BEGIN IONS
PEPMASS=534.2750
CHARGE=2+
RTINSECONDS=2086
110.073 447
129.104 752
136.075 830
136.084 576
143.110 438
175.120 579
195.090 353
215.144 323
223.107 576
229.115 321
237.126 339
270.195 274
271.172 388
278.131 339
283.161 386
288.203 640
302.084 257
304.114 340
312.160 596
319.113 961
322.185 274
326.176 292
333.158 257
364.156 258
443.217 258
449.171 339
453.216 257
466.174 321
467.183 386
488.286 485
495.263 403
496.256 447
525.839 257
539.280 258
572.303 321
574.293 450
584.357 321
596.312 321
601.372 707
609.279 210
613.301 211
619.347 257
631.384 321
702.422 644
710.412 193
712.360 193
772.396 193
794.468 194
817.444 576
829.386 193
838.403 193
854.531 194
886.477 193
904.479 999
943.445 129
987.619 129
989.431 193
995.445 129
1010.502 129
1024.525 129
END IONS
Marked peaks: 175.120 = y(1) +R, 288.203 = y(2) +L, 488.286 = y(4) +AE, 601.372 = y(5) +I, 702.422 = y(6) +T, 817.444 = y(7) +D, 904.479 = y(8) +S, 467.183 = b(4), 270.195 = y(2)-H2O, 886.477 = y(8)-H2O, 449.171 = b(4)-H2O, 223.107 = a(2), 304.114 = SDT internal, 136.075 = imm(Y)
Leading candidate: YSDTIAELR
How sure: 0.99
Calculated monoisotopic mass: 1066.5295 Da
Error: +5.6 ppm
Explained intensity: 35%
Neutral mass: 1066.535 Da

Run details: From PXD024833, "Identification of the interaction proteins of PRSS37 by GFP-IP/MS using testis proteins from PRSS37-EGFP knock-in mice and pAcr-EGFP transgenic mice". Sample species: Mus musculus. Sample conditions: material: testis; genotype: PRSS37-EGFP knock-in heterozygous; extract: anti-GFP immunoprecipitation. Protease used: trypsin. What were the spectra measured on? TripleTOF 5600.